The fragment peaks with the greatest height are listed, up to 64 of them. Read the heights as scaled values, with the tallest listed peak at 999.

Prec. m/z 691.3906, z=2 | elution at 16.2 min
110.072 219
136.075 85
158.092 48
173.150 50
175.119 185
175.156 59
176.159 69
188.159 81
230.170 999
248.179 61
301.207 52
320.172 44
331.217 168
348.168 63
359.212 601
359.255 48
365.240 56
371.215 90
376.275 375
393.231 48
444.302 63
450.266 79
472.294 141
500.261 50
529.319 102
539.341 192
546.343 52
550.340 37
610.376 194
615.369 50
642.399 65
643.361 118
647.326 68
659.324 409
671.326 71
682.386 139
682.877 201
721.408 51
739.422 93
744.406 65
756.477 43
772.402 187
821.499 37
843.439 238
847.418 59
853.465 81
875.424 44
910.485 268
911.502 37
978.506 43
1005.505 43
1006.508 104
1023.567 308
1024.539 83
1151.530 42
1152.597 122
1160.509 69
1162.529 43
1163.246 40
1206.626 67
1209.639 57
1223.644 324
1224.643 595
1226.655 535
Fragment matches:
- 230.170: whole tag
- 359.212: b1
- 376.275: y1
- 1023.567: y7
- 910.485: y6
- 843.439: b6
- 682.877: precursor-NH3(2+)
- 610.376: y3
- 539.341: y2
- 772.402: b5
- 331.217: a1
- 472.294: b2
- 682.386: precursor-H2O(2+)
- 643.361: b4
- 1006.508: b7
- 529.319: b3
- 739.422: y4
- 136.075: Imm-Y
- 853.465: y5
- 744.406: a5
- 444.302: a2
- 721.408: y4-H2O
- 615.369: a4
- 359.255: y1-NH3
- 978.506: a7
Peptide call: (+229.16)-ELGNEAYK(+229.16)
Estimated probability: 99%
PTMs: a TMT 6/10/11-plex tag on the N-terminus and a TMT 6/10/11-plex tag on K8
Theoretical neutral mass: 1380.7655 Da
Precursor error: +0.8 ppm
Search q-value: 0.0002
Protein match: Stress-induced-phosphoprotein 1 (STIP1, A0A8V0X7X7)
Location: 228-235
Residues whose order the peaks leave open: none

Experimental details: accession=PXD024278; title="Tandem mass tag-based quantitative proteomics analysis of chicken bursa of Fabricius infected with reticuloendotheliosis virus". The analysed material came from Gallus gallus. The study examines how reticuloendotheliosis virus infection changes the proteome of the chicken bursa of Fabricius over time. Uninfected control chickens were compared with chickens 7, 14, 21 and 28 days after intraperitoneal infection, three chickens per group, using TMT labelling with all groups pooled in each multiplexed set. Peptides were generated by digestion with trypsin. Spectra from Q Exactive Plus, fragmentation method HCD.